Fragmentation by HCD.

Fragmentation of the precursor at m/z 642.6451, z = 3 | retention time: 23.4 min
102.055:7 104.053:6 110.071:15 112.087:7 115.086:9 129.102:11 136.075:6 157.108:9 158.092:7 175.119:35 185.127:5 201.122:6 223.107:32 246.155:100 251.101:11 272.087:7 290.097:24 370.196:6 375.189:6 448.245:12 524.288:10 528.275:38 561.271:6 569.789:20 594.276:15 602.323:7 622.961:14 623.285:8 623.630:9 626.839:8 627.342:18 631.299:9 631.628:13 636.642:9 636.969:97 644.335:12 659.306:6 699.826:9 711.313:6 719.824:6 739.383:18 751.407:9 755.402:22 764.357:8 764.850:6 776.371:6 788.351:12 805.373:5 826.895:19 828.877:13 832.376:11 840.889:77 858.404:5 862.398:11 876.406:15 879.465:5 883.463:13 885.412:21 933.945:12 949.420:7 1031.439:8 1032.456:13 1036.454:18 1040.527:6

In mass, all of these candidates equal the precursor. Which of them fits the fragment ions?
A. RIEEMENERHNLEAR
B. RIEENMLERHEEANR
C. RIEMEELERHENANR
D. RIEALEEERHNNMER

Option: A; peptide: RIEEMENERHNLEAR. b and y ions matched to peaks: 20 for A, 7 for B, 8 for C and 5 for D.

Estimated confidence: very high
Fragment assignments: y1 = 175.119; y2 = 246.155; y5 = 602.323; y6 = 739.383; y6++ = 370.196; y7++ = 448.245; y9++ = 569.789; y11++ = 699.826; y12++ = 764.357; y13++ = 828.877; y14++ = 885.412; b4 = 528.275; b5 = 659.306; b6 = 788.351; b8 = 1031.439; b9++ = 594.276; b11++ = 719.824; b12++ = 776.371; b13++ = 840.889; b14++ = 876.406; y1-H2O = 157.108; y1-NH3 = 158.092; y9-NH3++ = 561.271; b11-NH3++ = 711.313; b13-NH3++ = 832.376; precursor-H2O+++ = 636.642; precursor-NH3+++ = 636.969; Imm-E = 102.055; Imm-M = 104.053; Imm-H = 110.071; Imm-R-NH3 = 112.087